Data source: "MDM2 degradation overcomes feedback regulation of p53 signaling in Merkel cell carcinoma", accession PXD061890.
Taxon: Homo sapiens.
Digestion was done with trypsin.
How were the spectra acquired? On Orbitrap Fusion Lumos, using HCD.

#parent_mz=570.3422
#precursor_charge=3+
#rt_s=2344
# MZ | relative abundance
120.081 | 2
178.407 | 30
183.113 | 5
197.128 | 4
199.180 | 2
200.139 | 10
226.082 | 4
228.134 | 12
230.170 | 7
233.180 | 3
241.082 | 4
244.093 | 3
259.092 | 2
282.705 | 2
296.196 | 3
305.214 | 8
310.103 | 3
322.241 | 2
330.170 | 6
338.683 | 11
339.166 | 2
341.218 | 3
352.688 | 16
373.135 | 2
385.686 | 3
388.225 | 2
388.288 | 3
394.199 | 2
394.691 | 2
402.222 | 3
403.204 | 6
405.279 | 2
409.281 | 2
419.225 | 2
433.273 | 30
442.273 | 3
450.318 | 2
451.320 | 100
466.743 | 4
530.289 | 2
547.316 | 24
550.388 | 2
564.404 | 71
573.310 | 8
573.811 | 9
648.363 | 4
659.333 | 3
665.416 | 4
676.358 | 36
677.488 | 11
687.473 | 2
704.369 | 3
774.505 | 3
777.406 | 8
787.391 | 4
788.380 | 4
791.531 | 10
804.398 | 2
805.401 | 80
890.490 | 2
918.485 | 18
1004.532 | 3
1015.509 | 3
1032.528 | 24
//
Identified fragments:
200.139,int LN-CO
226.082,int NE-H2O
228.134,int LN
241.082,int EE-H2O
244.093,int NE
259.092,int EE
282.705,y2++
305.214,intact tag
341.218,int LNL
373.135,int NEE
405.279,a1+
433.273,b1+
451.320,y1+
530.289,b2-NH3+
547.316,b2+
564.404,y2+
648.363,a3+
659.333,b3-NH3+
676.358,b3+
677.488,y3+
774.505,y4-NH3+
777.406,a4+
787.391,b4-H2O+
788.380,b4-NH3+
791.531,y4+
805.401,b4+
890.490,a5+
918.485,b5+
1004.532,a6+
1015.509,b6-NH3+
1032.528,b6+
Likeliest peptide: [+304.2071]-QNEELNLLK[+304.2071] - 99%
PTMs: a TMTpro tag on the N-terminus and a TMTpro tag on K9
Elemental formula: C63[13C]14H131N15[15N]4O23
Precursor error: +1.8 ppm
Explained intensity: 75%
From protein: Kinectin (KTN1, Q86UP2)
Residues: 1251-1259
Neutral mass: 1708.005 Da
Stretches of unproven order: none